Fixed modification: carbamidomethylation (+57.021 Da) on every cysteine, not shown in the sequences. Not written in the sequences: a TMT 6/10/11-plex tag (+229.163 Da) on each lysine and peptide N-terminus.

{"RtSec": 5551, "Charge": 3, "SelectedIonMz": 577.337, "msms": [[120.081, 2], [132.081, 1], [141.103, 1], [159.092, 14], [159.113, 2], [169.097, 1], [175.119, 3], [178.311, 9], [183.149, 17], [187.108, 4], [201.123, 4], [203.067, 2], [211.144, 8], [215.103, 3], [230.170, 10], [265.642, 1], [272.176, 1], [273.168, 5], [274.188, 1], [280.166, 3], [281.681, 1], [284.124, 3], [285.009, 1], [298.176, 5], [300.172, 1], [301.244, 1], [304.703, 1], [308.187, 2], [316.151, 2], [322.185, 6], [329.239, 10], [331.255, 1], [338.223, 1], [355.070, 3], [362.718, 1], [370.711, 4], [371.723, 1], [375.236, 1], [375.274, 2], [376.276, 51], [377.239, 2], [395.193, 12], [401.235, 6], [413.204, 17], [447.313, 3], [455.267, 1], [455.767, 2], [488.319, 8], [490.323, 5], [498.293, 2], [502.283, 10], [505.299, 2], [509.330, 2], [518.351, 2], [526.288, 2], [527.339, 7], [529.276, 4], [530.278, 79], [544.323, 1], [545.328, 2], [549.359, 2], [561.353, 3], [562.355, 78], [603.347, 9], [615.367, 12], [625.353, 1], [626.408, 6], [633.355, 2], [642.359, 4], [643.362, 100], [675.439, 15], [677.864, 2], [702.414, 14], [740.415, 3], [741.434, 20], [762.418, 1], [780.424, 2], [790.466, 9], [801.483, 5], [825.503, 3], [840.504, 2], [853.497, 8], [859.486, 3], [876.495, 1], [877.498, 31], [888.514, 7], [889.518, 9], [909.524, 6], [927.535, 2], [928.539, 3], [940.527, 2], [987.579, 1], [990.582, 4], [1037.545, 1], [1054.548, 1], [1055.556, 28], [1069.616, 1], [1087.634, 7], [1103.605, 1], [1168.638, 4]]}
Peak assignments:
- immonium W, 159.092
- internal IP-CO, 183.149
- internal IS, 201.123
- internal SD, 203.067
- internal IP, 211.144
- cleaved tag, 230.170
- internal LW-CO, 272.176
- y2-NH3²⁺, 273.168
- internal PIS-H2O, 280.166
- y2²⁺, 281.681
- internal PIS, 298.176
- internal LW, 300.172
- internal ISD, 316.151
- y3²⁺, 338.223
- y1, 376.276
- b2, 401.235
- internal PISD, 413.204
- a3, 502.283
- internal PISDL, 526.288
- b3, 530.278
- y7²⁺, 544.323
- y2-NH3, 545.328
- y2, 562.355
- a4, 615.367
- b4-H2O, 625.353
- b4, 643.362
- y3, 675.439
- b5, 740.415
- y4, 790.466
- a6, 825.503
- b6, 853.497
- y5-H2O, 859.486
- y5, 877.498
- b7, 940.527
- y6, 990.582
- b8-H2O, 1037.545
- b8, 1055.556
- y7-H2O, 1069.616
- y7, 1087.634
- b9, 1168.638
Interpretation: GNEIPISDLWK
Confidence: very strong
Other possibilities: -
PTMs: only the fixed ones
Monoisotopic mass: 1728.9816 Da
Backbone bonds with an ion: 9 of 10
Measured neutral mass: 1728.989 Da
Order not shown by the fragments: G1-N2
Looks chimeric with: VPTVDVSVVDLTVR [z=3] - y1 175.119, y2 274.188, y3 375.236, y4 488.319, b3 527.339, y5 603.347, b4 626.408, y6 702.414, b5 741.434, y7 801.483, b6 840.504, y8 888.514, b7 927.535, y9 987.579

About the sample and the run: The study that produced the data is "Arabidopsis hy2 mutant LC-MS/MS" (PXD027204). Organism of origin: Arabidopsis thaliana. Sample conditions: strain: Col-4; material: seedlings; genotype: wild type; medium: half-strength Murashige and Skoog, 1% sucrose, agar; fraction: 5. Digested with trypsin. The peptide ions were fragmented by HCD; the mass spectrometer was Orbitrap Fusion Lumos.